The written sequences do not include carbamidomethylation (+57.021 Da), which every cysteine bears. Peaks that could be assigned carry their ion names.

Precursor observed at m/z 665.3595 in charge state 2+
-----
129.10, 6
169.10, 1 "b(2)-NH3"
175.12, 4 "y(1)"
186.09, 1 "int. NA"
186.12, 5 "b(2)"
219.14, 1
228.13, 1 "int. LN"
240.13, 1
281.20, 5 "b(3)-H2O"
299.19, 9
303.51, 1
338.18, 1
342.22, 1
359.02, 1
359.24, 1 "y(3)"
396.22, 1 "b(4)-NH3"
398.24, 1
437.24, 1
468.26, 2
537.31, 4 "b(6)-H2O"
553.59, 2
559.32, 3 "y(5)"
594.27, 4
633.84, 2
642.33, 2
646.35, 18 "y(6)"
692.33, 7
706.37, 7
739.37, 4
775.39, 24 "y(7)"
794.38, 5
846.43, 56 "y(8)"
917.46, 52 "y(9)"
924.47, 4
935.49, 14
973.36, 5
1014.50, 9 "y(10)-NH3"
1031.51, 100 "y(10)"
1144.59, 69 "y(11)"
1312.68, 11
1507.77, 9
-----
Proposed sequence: GKLNAAESAELAR (very high)
Molecular formula: C55H96N18O20
Observed mass: 1328.704 Da

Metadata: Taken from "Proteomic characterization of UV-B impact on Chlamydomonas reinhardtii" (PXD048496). Sample species: Chlamydomonas reinhardtii. The sample: material: cells, membrane-enriched pellet; treatment: control (UV-B blocked); time: 16 h; medium: High Salt Medium. The proteins had been digested by trypsin. Instrument used: Q Exactive HF.